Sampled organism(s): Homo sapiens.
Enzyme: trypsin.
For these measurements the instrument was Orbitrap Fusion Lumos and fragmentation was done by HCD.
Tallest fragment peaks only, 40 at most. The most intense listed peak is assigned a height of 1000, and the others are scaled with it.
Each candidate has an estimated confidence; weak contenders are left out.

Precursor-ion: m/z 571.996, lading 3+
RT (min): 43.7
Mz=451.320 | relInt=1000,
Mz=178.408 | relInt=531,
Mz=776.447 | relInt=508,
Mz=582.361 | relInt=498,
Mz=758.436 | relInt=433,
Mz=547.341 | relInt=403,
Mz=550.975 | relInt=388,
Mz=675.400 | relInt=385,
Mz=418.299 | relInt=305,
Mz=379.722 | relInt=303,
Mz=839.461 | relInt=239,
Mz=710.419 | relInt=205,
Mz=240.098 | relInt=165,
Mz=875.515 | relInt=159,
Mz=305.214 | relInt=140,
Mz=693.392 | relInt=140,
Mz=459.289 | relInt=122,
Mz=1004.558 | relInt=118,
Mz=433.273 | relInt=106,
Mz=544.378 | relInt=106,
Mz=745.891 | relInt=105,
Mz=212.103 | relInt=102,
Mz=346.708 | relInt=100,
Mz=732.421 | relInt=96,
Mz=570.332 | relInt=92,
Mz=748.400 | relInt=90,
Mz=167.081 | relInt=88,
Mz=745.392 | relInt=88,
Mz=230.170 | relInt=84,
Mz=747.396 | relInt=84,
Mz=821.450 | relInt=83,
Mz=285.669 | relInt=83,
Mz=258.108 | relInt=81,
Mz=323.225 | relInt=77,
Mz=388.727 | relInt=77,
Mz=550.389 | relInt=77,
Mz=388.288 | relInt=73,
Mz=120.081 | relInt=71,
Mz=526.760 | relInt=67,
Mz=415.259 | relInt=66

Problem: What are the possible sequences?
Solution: [TMTpro]-LEQTVEQMK[TMTpro]
Certainty: confident

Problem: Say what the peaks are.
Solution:
internal EQ-H2O	240.098
internal EQ	258.108
cleaved tag	305.214
b1	418.299
y1	451.320
b2	547.341
y2	582.361
b3	675.400
y3-NH3	693.392
y3	710.419
b4-H2O	758.436
b4	776.447
y4-H2O	821.450
y4	839.461
b5	875.515
b6	1004.558